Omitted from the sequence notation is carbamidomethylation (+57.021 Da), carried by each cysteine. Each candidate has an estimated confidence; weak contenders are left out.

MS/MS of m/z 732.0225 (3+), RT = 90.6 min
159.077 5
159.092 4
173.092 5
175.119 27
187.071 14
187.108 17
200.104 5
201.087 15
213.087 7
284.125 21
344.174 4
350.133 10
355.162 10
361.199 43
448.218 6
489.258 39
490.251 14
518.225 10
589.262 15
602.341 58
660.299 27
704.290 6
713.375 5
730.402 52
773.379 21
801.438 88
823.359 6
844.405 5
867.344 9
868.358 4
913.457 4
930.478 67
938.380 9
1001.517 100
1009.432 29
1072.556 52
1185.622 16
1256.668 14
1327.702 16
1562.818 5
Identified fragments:
1001.517 y8
801.438 y6
930.478 y7
602.341 y4
1072.556 y9
730.402 y5
361.199 y2
489.258 y3
1009.432 b10
175.119 y1
284.125 int(PDA)
1185.622 y10
1327.702 y12
201.087 int(AE)
589.262 int(PDAAYA)
1256.668 y11
187.071 b2
350.133 b3
355.162 int(PDAA)
518.225 int(PDAAY)
938.380 b9
867.344 b8
213.087 int(PD)
704.290 b7
200.104 int(AQ)
159.077 a2
173.092 int(AE-CO)
713.375 y5-NH3
159.092 imm W
913.457 y7-NH3
344.174 y2-NH3
Ranked matches:
1. ADYPDAAYAALAAEAQLQWR: confident, 99%
PTMs: none
Bonds covered: 15 of 19
Source protein: FAD dependent oxidoreductase domain-containing protein (SMACR_03406, A0A8S8ZWL2)
Species: Sordaria macrospora
Neutral mass: 2193.046 Da

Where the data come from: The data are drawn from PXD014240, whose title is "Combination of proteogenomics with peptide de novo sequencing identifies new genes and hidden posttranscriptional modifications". The sample was taken from Sordaria macrospora. Sample details: strain: R19027 (wild type); genotype: wild type; genome: PRJNA391581; material: mycelium; time: 7 days; medium: BMM liquid medium; method: trypsin digestion, pH 8. The proteins were cleaved with trypsin.